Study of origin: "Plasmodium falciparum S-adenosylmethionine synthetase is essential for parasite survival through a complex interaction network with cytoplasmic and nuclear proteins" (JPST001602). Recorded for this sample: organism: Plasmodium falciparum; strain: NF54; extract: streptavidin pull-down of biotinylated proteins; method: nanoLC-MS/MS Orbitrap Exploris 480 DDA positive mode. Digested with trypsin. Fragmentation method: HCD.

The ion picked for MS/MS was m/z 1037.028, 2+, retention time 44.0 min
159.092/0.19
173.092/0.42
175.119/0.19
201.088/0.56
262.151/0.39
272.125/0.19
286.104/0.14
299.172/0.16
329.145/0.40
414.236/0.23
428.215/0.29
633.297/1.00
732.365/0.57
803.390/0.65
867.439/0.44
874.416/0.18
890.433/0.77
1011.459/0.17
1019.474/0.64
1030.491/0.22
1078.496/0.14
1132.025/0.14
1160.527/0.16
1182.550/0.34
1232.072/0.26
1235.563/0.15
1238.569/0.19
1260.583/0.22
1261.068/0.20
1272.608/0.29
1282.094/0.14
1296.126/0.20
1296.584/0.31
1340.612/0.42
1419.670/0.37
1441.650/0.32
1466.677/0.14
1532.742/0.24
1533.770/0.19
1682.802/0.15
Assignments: y1+ at 175.119, y7+ at 867.439, y8+ at 1030.491, y10+ at 1272.608, y11+ at 1419.670, y12+ at 1532.742, b3+ at 299.172, b4+ at 428.215
Peptide: NALEILFNQYPGFYEVR
How sure: 99%
Mods: none
Elemental formula: C98H141N23O27
Calculated monoisotopic mass: 2072.0367 Da
Backbone bonds with an ion: 8 of 16
Precursor neutral mass: 2072.041 Da